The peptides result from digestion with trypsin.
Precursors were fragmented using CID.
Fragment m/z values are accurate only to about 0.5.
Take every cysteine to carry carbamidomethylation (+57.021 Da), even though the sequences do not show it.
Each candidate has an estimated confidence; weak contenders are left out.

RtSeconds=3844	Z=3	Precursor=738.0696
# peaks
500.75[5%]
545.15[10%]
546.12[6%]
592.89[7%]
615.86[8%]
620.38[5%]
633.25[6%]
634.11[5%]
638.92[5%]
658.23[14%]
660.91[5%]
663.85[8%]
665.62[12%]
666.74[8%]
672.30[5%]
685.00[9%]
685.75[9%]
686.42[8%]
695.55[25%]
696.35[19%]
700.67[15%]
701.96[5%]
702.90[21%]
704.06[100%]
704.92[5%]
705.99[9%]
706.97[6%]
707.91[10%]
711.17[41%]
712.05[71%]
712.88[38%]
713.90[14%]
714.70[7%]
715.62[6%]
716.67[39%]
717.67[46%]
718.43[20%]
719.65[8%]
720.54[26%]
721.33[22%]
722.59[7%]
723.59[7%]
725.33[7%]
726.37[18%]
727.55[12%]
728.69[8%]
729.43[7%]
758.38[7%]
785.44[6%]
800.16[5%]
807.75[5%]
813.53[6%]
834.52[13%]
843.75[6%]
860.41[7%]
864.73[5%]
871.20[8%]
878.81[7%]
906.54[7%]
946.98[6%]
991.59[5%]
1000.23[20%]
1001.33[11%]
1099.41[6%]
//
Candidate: LTSVAQELKEINQNVEIQR
Probability correct: 0.98
Next best: none found
PTMs: none; Chemical formula: C94H162N28O33; Monoisotopic mass: 2211.1859 Da; Intensity explained: 8%
Fragment annotation:
545.15: y4
663.85: b12++
700.67: y18+++
729.43: b7
758.38: y6
834.52: b15++
871.20: y14++
906.54: y15++